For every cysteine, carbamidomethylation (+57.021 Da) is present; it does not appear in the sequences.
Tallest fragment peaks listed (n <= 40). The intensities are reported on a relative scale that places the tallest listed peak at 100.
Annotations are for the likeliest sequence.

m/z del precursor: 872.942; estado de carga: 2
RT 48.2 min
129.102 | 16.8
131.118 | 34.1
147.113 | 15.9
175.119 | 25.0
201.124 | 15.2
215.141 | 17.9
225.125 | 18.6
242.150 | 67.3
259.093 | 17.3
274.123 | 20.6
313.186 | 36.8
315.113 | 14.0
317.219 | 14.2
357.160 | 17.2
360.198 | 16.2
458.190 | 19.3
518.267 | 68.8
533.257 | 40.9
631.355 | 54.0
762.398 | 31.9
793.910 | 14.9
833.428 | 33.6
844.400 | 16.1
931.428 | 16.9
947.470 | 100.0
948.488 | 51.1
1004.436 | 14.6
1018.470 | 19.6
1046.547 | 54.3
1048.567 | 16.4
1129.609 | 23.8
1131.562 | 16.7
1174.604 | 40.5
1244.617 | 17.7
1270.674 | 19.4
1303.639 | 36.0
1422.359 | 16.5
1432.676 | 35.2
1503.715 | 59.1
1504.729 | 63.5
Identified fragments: y1 (175.119), y3 (360.198), y5 (518.267), y6 (631.355), y7 (762.398), y8 (833.428), y9 (947.470), y10 (1046.547), y11 (1174.604), y12 (1303.639), y13 (1432.676), y14 (1503.715), b2 (242.150), b3 (313.186), b2-NH3 (225.125), internal-EE (259.093), internal-QAEE (458.190), y14 isotope (1504.729)
Proposed sequence: LQAEEQVNAMLGTANR
Certainty: 0.99
PTMs: none | Elemental formula: C71H121N23O26S | Calculated monoisotopic mass: 1743.8574 Da | Bonds covered: 12 of 15 | Measured neutral mass: 1743.869 Da | Order not fixed by the main ion series: L1-Q2, G12-T13, A14-N15

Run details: The sample was digested using trypsin. The technique used to fragment the peptides was HCD.